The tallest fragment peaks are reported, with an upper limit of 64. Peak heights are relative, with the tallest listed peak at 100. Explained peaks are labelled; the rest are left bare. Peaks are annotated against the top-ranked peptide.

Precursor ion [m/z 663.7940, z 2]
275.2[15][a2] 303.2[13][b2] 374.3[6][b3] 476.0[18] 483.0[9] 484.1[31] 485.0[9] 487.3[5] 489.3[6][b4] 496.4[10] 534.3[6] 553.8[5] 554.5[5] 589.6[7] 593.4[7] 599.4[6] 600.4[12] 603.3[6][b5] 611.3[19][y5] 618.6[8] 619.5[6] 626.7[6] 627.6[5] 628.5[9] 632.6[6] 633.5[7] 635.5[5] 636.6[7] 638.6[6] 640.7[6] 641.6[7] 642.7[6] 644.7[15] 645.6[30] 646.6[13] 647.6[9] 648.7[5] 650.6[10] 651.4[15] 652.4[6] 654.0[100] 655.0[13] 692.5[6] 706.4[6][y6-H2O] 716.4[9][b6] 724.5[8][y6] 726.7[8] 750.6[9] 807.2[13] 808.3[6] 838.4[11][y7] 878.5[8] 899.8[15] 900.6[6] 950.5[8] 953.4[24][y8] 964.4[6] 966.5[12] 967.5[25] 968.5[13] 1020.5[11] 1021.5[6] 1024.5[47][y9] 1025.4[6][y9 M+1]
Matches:
1) [+26.0157]-EFADNLDSDFK (good, 85%)
Modifications: an acetaldehyde adduct on the N-terminus; Explained intensity: 23%; Residues whose order the peaks leave open: E1-F2, D7-K11

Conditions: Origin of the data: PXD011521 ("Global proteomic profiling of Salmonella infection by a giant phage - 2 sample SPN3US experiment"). Digest: trypsin. Mass spectrometer used: LTQ Orbitrap Velos. Fragment m/z values are accurate only to about 0.5.